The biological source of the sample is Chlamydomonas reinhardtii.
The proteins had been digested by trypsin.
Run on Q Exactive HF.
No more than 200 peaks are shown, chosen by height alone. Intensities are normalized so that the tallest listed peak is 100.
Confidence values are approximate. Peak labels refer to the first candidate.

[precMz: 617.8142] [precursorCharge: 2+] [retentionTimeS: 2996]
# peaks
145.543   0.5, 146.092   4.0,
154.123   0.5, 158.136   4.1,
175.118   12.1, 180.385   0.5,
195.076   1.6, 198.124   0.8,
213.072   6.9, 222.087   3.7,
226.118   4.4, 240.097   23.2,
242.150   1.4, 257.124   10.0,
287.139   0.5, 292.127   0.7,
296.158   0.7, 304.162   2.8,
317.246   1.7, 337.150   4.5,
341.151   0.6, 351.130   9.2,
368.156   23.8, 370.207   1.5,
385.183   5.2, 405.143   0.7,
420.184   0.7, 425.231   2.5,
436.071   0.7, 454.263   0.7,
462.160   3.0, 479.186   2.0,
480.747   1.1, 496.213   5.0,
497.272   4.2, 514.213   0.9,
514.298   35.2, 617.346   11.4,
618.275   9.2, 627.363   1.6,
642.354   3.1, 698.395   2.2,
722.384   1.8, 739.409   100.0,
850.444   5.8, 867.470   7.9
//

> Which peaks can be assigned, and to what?
ion	m/z
y1 +R	175.118
y2 +E	304.162
y4 +PL	514.298
y5 +Q	642.354
y6 +P	739.409
y6^2	370.207
y7 +Q	867.470
b2 +(pyro)-QQ	240.097
b3 +Q	368.156
b4 +Q	496.213
y2-17	287.139
y4-17	497.272
y6-17	722.384
y7-17	850.444
y7-18^2	425.231
b2-18	222.087
b3-17	351.130
b4-17	479.186
internal-QP-28	198.124
internal-QP	226.118
internal-QQ	257.124
internal-QQQ	385.183

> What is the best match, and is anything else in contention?
- (pyro)-QQQQPQPLER: 99%

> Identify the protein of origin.
Serine aminopeptidase S33 domain-containing protein (CHLRE_06g255500v5, A0A2K3DMA1), residues 487 to 496.

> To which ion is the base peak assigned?
That's y6 at m/z 739.409, in other words the last 6 residues (PQPLER), charge 1+.